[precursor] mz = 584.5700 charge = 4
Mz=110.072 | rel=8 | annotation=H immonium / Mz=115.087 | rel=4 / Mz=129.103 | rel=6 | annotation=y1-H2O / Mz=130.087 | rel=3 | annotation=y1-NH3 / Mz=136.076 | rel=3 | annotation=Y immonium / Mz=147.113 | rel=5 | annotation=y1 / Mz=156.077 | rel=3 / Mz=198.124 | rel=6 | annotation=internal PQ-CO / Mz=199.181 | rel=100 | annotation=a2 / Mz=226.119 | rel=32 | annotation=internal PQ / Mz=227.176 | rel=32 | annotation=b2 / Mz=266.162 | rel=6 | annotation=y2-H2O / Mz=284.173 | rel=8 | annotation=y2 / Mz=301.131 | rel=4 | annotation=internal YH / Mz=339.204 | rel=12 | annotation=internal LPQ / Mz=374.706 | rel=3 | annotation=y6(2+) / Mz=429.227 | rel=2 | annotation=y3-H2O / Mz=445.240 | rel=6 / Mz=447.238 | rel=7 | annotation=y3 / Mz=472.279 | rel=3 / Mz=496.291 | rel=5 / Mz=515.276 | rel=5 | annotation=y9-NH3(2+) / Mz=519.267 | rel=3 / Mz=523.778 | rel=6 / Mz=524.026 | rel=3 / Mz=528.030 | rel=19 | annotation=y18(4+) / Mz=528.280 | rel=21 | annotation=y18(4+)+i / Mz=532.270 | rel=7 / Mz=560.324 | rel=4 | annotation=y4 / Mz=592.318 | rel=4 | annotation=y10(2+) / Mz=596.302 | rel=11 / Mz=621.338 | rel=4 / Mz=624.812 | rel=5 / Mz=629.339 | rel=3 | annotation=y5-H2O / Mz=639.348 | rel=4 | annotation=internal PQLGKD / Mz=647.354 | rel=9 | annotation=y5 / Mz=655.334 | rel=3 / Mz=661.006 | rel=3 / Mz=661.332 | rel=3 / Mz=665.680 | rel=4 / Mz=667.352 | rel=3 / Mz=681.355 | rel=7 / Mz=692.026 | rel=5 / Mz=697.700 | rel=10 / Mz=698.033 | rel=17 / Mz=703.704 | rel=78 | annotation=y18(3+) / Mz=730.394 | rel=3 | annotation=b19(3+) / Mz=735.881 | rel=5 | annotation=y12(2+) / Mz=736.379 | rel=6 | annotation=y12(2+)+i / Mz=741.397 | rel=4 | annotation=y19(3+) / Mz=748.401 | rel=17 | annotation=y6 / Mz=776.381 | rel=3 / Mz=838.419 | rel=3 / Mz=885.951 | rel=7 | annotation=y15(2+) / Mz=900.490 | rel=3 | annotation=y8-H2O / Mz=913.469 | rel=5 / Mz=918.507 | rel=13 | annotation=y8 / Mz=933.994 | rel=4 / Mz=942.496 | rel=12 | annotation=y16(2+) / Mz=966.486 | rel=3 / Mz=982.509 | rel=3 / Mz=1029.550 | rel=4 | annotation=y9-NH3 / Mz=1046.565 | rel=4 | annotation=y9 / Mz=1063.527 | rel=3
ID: ILPQLGKDWTHQGITSLYHK
Confidence in the match: 0.99
Could also be: none found
Mods: none
Protein match: Phosphatidate phosphatase LPIN3 (LPIN3, Q9BQK8)
Species: Homo sapiens
Observed mass: 2334.251 Da

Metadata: Sample: Homo sapiens. Fragmentation mode: HCD.